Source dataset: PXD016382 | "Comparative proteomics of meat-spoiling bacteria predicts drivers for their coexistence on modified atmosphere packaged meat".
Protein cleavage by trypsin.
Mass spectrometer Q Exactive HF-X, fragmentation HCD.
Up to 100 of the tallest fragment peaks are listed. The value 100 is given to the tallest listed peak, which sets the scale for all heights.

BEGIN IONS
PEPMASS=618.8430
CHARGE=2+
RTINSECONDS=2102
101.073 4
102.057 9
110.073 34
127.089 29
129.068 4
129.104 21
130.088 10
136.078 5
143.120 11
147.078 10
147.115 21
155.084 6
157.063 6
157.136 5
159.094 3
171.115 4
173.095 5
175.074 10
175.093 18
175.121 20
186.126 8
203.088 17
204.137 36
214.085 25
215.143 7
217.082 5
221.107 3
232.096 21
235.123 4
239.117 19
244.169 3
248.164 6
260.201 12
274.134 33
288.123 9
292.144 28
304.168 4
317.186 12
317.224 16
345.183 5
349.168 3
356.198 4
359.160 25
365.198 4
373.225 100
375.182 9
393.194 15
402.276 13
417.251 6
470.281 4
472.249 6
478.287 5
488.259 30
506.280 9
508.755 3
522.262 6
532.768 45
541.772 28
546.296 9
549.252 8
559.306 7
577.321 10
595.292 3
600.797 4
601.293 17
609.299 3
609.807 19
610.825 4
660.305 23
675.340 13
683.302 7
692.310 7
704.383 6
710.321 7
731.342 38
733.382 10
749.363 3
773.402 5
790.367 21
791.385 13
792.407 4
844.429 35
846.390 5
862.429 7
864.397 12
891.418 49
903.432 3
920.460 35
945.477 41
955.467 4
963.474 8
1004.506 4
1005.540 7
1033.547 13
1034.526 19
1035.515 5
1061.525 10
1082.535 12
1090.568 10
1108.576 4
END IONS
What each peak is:
| m/z | ion |
|---|---|
| 147.115 | y1 |
| 204.137 | y2 |
| 317.224 | y3 |
| 470.281 | b4 |
| 704.383 | b6 |
| 920.460 | b8 |
| 1033.547 | b9 |
| 1090.568 | b10 |
| 129.104 | y1-H2O |
| 130.088 | y1-NH3 |
| 186.126 | y2-H2O |
| 773.402 | b7-H2O |
| 903.432 | b8-NH3 |
| 102.057 | immonium E |
| 136.078 | immonium Y |
Ranking: {"RAIEYASELGK": "very likely"}
Elemental formula: C54H89N15O18
Calculated mass: 1235.6510 Da
Bond coverage: 5 of 10
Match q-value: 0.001
Neutral mass: 1235.671 Da